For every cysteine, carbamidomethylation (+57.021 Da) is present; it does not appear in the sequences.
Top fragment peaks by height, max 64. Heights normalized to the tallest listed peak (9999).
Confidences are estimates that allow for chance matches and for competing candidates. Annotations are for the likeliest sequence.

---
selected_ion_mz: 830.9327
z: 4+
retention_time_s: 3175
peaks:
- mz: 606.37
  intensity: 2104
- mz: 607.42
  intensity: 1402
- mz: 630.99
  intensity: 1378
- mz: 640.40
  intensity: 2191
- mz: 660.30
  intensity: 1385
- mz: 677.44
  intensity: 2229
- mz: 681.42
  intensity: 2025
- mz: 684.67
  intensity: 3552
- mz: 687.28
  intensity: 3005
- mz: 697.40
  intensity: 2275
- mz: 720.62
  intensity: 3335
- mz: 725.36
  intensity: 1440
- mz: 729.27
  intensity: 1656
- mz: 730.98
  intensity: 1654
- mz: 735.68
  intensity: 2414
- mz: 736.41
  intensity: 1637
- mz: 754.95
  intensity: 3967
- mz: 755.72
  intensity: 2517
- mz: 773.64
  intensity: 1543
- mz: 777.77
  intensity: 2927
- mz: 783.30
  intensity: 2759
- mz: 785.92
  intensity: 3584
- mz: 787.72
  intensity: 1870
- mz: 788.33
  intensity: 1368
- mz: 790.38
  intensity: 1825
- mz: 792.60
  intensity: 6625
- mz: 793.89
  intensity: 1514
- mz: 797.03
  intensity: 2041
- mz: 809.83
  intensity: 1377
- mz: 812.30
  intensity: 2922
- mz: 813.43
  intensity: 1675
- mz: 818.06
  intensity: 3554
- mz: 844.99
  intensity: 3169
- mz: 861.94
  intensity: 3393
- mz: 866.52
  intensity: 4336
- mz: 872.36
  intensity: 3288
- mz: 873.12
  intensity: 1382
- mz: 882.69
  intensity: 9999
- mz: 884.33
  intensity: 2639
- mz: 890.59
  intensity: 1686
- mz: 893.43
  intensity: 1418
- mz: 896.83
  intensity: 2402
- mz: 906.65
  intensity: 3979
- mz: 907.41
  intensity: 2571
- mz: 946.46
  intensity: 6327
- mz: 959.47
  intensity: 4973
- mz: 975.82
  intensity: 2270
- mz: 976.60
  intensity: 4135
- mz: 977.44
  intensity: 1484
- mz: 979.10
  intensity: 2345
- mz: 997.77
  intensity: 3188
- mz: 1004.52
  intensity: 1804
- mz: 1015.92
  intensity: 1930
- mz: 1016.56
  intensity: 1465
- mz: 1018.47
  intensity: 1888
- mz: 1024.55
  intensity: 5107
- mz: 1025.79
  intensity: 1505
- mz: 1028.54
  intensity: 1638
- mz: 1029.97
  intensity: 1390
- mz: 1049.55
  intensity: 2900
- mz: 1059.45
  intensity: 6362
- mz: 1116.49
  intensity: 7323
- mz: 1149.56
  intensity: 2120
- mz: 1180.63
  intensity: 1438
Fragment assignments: 606.37 [y5], 790.38 [y7], 946.46 [y9], 1059.45 [y10], 1116.49 [y11], 997.77 [y19++], 754.95 [b21+++], 792.60 [b22+++], 884.33 [y17++ or y25+++]
Hits:
1. HIFGESDELIGQKVNHALSEGLGVIACIGEK | 90%
Modifications: only the fixed ones
Cleavages seen: 6 of 30
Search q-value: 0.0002
Order taken from the database: H1-Q12, K13-E20, G23-V24, I25-A26, C27-K31

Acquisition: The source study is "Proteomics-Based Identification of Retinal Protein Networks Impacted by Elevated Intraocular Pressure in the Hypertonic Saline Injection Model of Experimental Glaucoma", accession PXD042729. Sample: Rattus norvegicus. Sample conditions: strain: Brown Norway; material: retina. The sample was digested using trypsin. The measurements were made on LTQ Orbitrap Velos. Expect fragment mass errors of up to 0.5 m/z.